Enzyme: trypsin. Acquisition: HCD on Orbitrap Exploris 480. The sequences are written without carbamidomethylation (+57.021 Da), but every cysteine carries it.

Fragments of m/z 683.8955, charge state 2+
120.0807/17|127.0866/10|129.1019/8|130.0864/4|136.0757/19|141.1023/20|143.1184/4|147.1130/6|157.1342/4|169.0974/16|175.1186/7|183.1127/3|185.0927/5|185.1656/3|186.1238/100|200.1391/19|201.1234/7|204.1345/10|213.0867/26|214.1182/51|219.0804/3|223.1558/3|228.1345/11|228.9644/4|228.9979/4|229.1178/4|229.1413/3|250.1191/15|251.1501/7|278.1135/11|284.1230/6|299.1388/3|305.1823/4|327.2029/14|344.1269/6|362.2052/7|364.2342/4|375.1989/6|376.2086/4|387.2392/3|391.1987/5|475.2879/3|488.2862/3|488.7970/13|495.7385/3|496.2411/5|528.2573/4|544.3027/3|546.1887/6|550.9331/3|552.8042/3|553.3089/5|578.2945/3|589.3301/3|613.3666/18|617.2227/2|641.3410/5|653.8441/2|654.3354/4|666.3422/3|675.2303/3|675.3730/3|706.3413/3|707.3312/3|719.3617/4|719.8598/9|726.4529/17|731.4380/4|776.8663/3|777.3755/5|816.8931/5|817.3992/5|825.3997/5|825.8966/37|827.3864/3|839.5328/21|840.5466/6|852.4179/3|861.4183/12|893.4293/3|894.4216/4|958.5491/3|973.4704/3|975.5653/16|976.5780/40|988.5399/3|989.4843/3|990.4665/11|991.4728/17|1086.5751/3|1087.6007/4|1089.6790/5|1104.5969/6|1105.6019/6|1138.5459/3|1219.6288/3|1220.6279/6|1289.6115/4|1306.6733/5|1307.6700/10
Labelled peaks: 175.1186 (y1 +R), 613.3666 (y5), 726.4529 (y6 +I), 839.5328 (y7 +L), 488.7970 (y8²⁺ +H), 1089.6790 (y9 +I), 278.1135 (b2 +NY), 391.1987 (b3 +I), 528.2573 (b4 +H), 641.3410 (b5 +L), 250.1191 (a2), 364.2342 (internal IHL), 136.0757 (imm Y)
Top candidate: NYIHLIPLVER
Reliability: 99%
Lower-ranked matches: none
Mods: none
Molecular formula: C64H103N17O16
Mass error: -0.3 ppm
Explained intensity: 17%
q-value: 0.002
Stretches of unproven order: N1-Y2, P7-E10